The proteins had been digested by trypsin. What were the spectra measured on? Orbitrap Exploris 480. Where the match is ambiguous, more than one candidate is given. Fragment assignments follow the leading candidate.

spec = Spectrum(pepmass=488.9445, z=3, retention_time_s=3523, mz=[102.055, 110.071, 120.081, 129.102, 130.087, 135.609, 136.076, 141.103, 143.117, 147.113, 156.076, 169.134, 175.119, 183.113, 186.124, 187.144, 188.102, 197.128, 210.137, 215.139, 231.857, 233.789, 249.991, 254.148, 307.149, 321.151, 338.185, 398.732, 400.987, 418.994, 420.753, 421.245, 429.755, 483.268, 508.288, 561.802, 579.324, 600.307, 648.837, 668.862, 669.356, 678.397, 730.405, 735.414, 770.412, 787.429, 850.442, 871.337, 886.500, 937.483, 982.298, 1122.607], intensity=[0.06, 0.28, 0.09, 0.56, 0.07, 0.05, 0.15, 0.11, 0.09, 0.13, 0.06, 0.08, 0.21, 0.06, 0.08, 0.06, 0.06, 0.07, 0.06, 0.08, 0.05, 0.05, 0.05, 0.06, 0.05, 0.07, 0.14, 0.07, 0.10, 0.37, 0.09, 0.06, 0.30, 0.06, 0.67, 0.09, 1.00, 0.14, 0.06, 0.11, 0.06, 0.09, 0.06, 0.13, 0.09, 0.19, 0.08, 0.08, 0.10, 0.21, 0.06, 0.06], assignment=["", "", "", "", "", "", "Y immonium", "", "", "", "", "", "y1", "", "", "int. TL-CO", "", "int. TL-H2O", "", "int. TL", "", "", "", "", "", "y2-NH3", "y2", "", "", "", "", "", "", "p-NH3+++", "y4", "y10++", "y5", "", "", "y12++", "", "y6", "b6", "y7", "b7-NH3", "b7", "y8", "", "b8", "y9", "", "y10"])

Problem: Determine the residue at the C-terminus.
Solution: R, that is, arginine.

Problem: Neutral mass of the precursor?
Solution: Evaluating 3 × (m/z − 1.00728) gives 1463.812 Da.

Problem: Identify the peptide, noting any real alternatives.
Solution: KTLK[Carbamidomethyl]SDGVAGLYR 90%

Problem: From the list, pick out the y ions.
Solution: y1, y2, y4, y5, y6, y7, y8, y9, y10 and y12.